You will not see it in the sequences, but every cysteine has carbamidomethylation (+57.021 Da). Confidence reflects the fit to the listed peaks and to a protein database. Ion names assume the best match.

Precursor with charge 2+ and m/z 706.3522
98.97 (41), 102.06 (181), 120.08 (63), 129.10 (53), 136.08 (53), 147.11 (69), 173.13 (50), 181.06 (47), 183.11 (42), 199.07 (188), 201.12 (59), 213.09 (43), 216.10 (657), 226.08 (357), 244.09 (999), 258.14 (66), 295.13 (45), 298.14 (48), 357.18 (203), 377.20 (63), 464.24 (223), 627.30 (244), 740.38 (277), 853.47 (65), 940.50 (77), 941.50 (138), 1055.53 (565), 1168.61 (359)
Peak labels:
147.11  y(1) +K
377.20  y(3) +TE
464.24  y(4) +S
627.30  y(5) +Y
740.38  y(6) +I
853.47  y(7) +L
940.50  y(8) +S
1055.53  y(9) +D
1168.61  y(10) +I
244.09  b(2) +NE
357.18  b(3) +I
129.10  y(1)-H2O
258.14  y(2)-H2O
226.08  b(2)-H2O
216.10  a(2)
173.13  int. SL-CO
183.11  int. SL-H2O
201.12  int. SL
102.06  imm. E
136.08  imm. Y
Putative IDs:
1. NEIDSLIYSTEK (99%)
Modified residues: none
Calculated monoisotopic mass: 1410.6878 Da
Error: +1.4 ppm
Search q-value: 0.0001
Neutral mass: 1410.690 Da

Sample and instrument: Sample details: organism: Thalassiosira pseudonana; strain: CCMP1335; material: whole cells; treatment: zinc added (no cobalt); time: log phase; medium: EDTA-buffered trace metal seawater medium. Digest: trypsin. Source instrument: Q Exactive.